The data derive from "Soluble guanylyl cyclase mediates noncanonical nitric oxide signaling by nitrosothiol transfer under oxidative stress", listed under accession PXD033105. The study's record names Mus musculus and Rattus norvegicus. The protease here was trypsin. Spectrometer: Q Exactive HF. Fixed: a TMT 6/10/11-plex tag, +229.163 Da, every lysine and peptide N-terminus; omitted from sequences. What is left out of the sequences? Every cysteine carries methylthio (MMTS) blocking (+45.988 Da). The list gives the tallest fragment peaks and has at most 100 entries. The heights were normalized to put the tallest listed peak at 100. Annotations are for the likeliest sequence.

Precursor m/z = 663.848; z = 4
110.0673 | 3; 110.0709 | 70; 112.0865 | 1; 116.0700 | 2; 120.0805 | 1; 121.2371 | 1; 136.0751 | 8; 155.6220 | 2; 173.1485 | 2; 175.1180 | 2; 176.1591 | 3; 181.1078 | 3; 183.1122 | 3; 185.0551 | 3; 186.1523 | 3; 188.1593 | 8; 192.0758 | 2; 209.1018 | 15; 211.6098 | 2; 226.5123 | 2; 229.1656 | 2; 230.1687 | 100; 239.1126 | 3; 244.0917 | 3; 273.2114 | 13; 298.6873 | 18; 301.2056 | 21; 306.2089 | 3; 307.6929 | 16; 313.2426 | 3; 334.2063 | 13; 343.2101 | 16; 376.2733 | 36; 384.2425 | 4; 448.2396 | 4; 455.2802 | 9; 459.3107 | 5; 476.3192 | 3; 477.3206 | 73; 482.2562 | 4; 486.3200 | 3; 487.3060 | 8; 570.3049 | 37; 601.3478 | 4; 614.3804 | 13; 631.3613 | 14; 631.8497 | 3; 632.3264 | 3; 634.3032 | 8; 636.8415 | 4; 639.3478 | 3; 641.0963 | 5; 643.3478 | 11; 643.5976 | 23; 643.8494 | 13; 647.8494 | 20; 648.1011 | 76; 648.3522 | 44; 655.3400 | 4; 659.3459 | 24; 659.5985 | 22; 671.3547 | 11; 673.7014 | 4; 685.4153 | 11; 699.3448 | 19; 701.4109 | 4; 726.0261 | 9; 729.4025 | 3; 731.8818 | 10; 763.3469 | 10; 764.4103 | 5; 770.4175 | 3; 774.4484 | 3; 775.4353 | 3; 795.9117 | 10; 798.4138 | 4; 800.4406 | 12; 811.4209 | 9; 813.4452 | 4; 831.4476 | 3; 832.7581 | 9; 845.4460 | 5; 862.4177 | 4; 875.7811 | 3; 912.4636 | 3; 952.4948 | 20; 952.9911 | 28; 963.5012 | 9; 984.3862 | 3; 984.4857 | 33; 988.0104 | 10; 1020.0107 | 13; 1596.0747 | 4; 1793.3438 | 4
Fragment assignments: 376.2733 y1 | 477.3206 y2 | 614.3804 y3 | 307.6929 y3 2+ | 685.4153 y4 | 343.2101 y4 2+ | 800.4406 y5 | 963.5012 y6 | 482.2562 y6 2+ | 774.4484 y9 2+ | 673.7014 y13 3+ | 301.2056 b1 | 448.2396 b2 | 634.3032 b4 | 763.3469 b5 | 862.4177 b6 | 731.8818 b9 2+ | 795.9117 b10 2+ | 845.4460 b11 2+ | 984.4857 b13 2+ | 1020.0107 b14 2+ | 726.0261 b15 3+ | 459.3107 y2-H2O | 298.6873 y3-H2O 2+ | 334.2063 y4-H2O 2+ | 384.2425 b2-CH4SO | 455.2802 b3-CH4SO | 570.3049 b4-CH4SO | 699.3448 b5-CH4SO | 798.4138 b6-CH4SO | 912.4636 b7-CH4SO | 273.2114 a1 | 647.8494 prec-CH4SO 4+ | 659.3459 prec-H2O 4+ | 659.5985 prec-NH3 4+ | 181.1078 internal AH-CO | 209.1018 internal AH | 239.1126 internal HT | 244.0917 internal NE | 486.3200 internal KQ | 487.3060 internal EK | 601.3478 internal NEK | 729.4025 internal NEKQ | 110.0709 imm. H | 136.0751 imm. Y | 230.1687 cleaved tag
Best hit: AM[+15.9949]ADEVNEKQVYDAHTK 99%
Chemical formula: C106[13C]12H189N26[15N]3O37S | Calculated mass: 2651.3834 Da | Matched intensity: 66% | Backbone bonds with an ion: 14 of 16 | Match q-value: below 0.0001 | Measured neutral mass: 2651.363 Da | Order not shown by the fragments: A3-D4, N7-E8